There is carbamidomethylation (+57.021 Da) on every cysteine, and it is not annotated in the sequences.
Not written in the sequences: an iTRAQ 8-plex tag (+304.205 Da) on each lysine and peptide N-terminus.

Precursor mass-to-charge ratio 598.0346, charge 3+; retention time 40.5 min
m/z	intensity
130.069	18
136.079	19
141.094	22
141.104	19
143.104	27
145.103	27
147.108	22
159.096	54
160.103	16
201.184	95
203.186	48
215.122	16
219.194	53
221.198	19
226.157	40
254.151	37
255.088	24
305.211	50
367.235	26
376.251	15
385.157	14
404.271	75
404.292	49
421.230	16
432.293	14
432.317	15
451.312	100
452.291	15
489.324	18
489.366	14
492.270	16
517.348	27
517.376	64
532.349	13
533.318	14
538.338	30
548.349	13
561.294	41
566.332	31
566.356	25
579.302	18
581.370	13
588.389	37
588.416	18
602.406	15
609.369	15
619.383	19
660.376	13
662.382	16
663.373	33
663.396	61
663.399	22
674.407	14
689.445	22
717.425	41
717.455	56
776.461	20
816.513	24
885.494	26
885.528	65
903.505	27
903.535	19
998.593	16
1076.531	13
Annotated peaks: 451.312 y1; 566.356 y2; 663.399 y3; 538.338 y7++; 717.455 b4; 816.513 b5; 903.535 b6; 885.528 b6-H2O; 489.366 a2; 305.211 intact tag
First choice: VLAEVSLLPDK - 99%
PTMs: only the fixed ones
Chemical formula: C68[13C]14H142N18[15N]2O23
Precursor mass error: -8.2 ppm
Matched intensity: 22%
Precursor neutral mass: 1791.082 Da

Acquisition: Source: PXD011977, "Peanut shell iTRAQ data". The sample under study is from Arachis hypogaea. Sample conditions: run type: fraction series; material: shell; extract: high-pH reversed-phase peptide fraction; itraq channels: mixed treatment conditions. Proteolysis was carried out with trypsin. Acquired on TripleTOF 5600.